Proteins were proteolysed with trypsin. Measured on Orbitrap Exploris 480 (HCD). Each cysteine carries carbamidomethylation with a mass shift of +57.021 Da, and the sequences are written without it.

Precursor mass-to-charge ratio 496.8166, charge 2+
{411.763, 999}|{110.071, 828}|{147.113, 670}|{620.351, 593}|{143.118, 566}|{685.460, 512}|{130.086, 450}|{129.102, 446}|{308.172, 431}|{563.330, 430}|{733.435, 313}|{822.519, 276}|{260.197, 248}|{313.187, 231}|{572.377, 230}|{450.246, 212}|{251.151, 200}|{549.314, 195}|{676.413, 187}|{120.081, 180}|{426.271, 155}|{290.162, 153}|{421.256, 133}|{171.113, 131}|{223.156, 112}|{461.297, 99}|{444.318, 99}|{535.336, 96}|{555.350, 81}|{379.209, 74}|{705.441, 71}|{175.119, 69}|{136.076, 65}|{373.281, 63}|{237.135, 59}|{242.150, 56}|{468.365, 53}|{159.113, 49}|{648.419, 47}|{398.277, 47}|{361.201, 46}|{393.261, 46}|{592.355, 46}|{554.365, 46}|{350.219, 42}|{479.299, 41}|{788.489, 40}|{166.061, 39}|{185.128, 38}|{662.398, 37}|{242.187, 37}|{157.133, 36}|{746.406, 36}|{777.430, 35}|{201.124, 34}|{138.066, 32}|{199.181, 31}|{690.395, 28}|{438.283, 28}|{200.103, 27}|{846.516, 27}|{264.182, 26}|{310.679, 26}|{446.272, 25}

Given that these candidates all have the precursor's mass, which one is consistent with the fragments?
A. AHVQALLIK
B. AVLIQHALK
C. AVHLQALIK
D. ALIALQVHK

C = AVHLQALIK. Matched b and y ion counts: 10 for A, 9 for B, 17 for C and 4 for D.

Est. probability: 0.99
Marked peaks:
H immonium 110.071
y1-H2O+ 129.102
y1-NH3+ 130.086
a2+ 143.118
y1+ 147.113
int. AL-CO 157.133
b2+ 171.113
int. AL 185.128
int. QA 200.103
int. HL-CO 223.156
int. VH 237.135
int. LQ 242.150
y2-H2O+ 242.187
int. HL 251.151
y2+ 260.197
b3-H2O+ 290.162
b3+ 308.172
b6++ 310.679
int. LQA 313.187
int. VHL 350.219
y3+ 373.281
int. HLQ 379.209
a4+ 393.261
y7++ 411.763
b4+ 421.256
int. LQAL 426.271
y4+ 444.318
int. HLQA 450.246
y8++ 461.297
b5+ 549.314
y5-NH3+ 555.350
y5+ 572.377
a6+ 592.355
b6+ 620.351
y6+ 685.460
a7+ 705.441
b7+ 733.435
y7+ 822.519
b8+ 846.516